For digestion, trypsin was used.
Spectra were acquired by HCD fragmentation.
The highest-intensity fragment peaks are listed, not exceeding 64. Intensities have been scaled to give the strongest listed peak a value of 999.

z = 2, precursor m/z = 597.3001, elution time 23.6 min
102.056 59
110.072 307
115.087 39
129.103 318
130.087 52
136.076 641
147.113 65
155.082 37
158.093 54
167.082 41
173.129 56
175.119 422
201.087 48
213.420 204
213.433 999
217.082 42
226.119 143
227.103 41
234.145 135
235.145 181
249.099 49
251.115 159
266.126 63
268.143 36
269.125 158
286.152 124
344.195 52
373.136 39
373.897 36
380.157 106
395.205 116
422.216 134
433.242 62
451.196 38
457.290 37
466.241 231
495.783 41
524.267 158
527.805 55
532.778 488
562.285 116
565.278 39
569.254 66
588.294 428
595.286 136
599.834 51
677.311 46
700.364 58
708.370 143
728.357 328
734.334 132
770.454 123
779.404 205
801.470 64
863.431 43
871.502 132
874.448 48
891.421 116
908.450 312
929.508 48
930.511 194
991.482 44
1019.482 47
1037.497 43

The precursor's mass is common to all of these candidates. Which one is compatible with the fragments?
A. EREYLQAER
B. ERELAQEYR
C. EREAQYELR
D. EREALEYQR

Select D (EREALEYQR). Compare the matched b and y ions: 6 for A, 7 for B, 7 for C and 11 for D.

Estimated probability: 0.99
Ion assignments: 102.056: a1, 136.076: immonium Y, 158.093: y1-NH3, 175.119: y1, 201.087: internal EA, 268.143: b2-H2O, 269.125: b2-NH3, 286.152: b2, 466.241: y3, 524.267: y8-NH3 2+, 532.778: y8 2+, 588.294: parent-H2O 2+, 595.286: y4, 700.364: a6, 708.370: y5, 728.357: b6, 779.404: y6, 863.431: a7, 891.421: b7, 908.450: y7, 991.482: a8, 1019.482: b8